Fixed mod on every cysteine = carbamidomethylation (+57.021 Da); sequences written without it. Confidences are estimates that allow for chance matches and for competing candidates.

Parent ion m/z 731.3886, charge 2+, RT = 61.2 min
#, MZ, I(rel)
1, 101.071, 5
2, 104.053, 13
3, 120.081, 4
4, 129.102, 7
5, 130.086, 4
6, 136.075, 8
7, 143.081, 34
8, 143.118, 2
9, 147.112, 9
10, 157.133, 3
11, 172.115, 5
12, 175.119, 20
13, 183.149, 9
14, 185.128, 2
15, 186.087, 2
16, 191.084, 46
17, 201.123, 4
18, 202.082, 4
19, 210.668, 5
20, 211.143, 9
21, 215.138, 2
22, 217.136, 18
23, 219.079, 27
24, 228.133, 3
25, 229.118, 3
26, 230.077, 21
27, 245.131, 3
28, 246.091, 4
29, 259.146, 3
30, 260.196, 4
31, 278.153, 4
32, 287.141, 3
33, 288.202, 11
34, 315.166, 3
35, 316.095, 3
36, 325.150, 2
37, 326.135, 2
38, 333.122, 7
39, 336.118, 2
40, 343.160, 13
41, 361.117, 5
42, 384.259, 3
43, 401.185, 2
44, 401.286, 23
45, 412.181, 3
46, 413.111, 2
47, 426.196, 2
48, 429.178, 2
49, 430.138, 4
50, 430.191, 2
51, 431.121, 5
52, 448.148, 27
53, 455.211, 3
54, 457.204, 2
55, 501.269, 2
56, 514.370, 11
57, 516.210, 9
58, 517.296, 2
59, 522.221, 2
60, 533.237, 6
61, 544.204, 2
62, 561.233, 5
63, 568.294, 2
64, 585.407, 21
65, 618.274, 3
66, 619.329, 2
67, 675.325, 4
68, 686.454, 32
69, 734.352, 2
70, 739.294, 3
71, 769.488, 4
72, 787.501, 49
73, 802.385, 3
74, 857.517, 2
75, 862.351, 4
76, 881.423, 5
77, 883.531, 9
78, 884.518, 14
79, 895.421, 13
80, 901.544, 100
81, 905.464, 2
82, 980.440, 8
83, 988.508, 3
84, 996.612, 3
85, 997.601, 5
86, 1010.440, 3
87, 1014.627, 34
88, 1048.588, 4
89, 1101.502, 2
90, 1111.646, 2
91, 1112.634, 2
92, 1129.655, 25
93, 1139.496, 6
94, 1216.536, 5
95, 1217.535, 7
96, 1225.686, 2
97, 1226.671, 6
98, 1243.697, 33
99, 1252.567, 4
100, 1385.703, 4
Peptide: SMNDLNTTAILLR - 99%
Monoisotopic mass: 1460.7657 Da
Precursor mass error: -2.1 ppm
Fragment assignments: y8 (901.544); y7 (787.501); a2 (191.084); y9 (1014.627); y11 (1243.697); y6 (686.454); b2 (219.079); b4 (448.148); y10 (1129.655); y3 (401.286); y5 (585.407); internal ND (230.077); y1 (175.119); y8-17 (884.518); internal NDL (343.160); imm(M) (104.053); y4 (514.370); y2 (288.202); y8-18 (883.531); b3 (333.122); y11-17 (1226.671); a5 (533.237); internal MND (361.117); y9-17 (997.601); b4-17 (431.121); b5 (561.233); internal DL-28 (201.123); internal ND-28 (202.082); internal MN (246.091); b4-18 (430.138); y7-18 (769.488); internal DL (229.118); internal LN (228.133); y9-18 (996.612); y3-17 (384.259); b3-17 (316.095); internal AI-28 (157.133); b5-17 (544.204); internal NDLN (457.204); y11-18 (1225.686); y10-18 (1111.646); y10-17 (1112.634); internal AI (185.128)

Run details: Source species: Actinia fragacea. Recorded for this sample: material: nematocysts; extract: SDT buffer protein extract, trypsin digest. Protease: trypsin. What were the spectra measured on? Q Exactive HF.